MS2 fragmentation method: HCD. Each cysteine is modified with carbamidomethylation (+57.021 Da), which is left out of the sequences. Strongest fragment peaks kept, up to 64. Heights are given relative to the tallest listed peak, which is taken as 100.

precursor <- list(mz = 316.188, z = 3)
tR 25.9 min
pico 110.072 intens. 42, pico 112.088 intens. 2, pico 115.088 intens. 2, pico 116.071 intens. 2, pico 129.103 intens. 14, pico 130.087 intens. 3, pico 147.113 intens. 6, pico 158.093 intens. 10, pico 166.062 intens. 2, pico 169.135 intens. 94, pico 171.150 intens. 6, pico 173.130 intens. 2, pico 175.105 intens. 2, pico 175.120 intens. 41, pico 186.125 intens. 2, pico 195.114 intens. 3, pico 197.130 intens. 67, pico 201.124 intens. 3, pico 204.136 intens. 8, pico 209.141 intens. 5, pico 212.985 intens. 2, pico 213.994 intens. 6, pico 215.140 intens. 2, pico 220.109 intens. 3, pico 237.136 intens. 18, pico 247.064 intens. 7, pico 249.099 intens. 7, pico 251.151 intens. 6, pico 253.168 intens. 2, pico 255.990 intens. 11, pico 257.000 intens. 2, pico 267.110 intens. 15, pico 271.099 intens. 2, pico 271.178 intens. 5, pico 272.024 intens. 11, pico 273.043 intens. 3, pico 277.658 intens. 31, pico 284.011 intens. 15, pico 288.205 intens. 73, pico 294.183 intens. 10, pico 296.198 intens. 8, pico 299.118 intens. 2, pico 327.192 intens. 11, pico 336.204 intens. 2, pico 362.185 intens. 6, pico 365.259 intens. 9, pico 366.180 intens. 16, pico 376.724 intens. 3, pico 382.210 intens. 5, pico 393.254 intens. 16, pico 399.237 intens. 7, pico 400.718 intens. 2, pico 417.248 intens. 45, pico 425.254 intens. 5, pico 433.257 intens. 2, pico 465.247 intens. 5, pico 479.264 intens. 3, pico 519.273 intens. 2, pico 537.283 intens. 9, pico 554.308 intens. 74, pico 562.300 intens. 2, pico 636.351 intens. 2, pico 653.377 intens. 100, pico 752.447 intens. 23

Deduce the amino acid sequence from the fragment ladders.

Taking the precursor at m/z 316.188 with its charge of 3+, we get a neutral mass of 945.542 Da.

y series, C-terminal end first, starting from the mass of water plus a proton (19.018):
y1 175.120: +156.102 = R
y2 288.205: +113.085 = L/I
y3 417.248: +129.043 = E
y4 554.308: +137.060 = H
y5 653.377: +99.069 = V
y6 752.447: +99.070 = V
Subtract the last y ion from the whole peptide (MH+): 194.10 = maybe P + P

Starting from a proton (1.007), the b series reads from the N-terminus:
b2 195.114: +194.107 = maybe P + P
b3 294.183: +99.069 = V
b4 393.254: +99.071 = V

Partial sequence: <gap 194.107>VVHELR. Leu and Ile weigh the same, so both are written L.

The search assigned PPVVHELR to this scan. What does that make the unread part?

Gap 194.107 -> PP (194.106)
Its calculated mass is 945.540 Da, and the precursor gives 945.542.

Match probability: 99%
Peak labels:
immonium H 110.072
immonium R-NH3 112.088
y1-NH3 158.093
PV-CO internal 169.135
y1 175.120
b2 195.114
PV internal 197.130
VH-CO internal 209.141
VH internal 237.136
HE-H2O internal 249.099
HE internal 267.110
y2-NH3 271.178
y4++ 277.658
y2 288.205
b3 294.183
PVV internal 296.198
y5++ 327.192
VVH internal 336.204
a4 365.259
VHE internal 366.180
y6++ 376.724
b4 393.254
y3-H2O 399.237
y3 417.248
y7++ 425.254
PVVH internal 433.257
VVHE internal 465.247
VHEL internal 479.264
y4-NH3 537.283
y4 554.308
PVVHE internal 562.300
y5-NH3 636.351
y5 653.377
y6 752.447